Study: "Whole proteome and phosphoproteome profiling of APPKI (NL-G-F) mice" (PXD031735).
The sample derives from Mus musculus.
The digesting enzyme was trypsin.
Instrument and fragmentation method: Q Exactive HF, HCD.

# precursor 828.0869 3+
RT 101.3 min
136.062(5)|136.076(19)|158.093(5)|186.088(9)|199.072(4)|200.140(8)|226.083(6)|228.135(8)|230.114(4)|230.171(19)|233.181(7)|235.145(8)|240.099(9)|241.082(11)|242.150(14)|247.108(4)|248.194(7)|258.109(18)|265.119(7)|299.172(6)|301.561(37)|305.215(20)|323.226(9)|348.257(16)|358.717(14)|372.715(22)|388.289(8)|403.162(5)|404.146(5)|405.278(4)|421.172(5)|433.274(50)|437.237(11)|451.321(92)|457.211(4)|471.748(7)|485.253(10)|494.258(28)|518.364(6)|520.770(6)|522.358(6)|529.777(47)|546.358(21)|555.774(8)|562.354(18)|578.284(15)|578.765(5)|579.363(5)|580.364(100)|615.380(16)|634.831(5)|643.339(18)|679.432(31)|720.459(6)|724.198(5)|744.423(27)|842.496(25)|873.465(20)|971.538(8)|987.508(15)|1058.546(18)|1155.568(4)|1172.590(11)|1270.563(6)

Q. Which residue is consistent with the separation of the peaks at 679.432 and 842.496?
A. Taking the difference yields 163.064, in agreement with tyrosine (Y), residue mass 163.063.

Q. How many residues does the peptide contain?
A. Peptide length = 15 residues.

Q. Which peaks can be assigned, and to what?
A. imm(Y) (136.08) | internal NA-CO (158.09) | internal NA (186.09) | internal NL-CO (200.14) | internal NL (228.14) | internal QE-CO (230.11) | internal QE-H2O (240.10) | internal LQ (242.15) | internal QE (258.11) | internal ANL (299.17) | cleaved tag (305.22) | internal QEY-H2O (403.16) | a1 (405.28) | internal QEY (421.17) | b1 (433.27) | y1 (451.32) | a2 (518.36) | b2 (546.36) | y2-H2O (562.35) | y2 (580.36) | b3-H3PO4 (615.38) | y3 (679.43) | b4-H3PO4 (744.42) | y4 (842.50) | b5-H3PO4 (873.47) | y5 (971.54) | b6-H3PO4 (987.51) | b7-H3PO4 (1058.55) | b8-H3PO4 (1172.59) | b8 (1270.56)

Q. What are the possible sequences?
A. [TMTpro]-QLS[Phospho]EENANLQEYVEK[TMTpro]
Conf.: almost certain

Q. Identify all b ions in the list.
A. b1, b2 and b8.

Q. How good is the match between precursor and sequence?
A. That is an error of +4.2 ppm, since the calculated m/z is 828.0835.

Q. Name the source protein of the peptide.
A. Microtubule-associated tumor suppressor candidate 2 homolog (Mtus2, Q3UHD3), residues 1284 to 1298.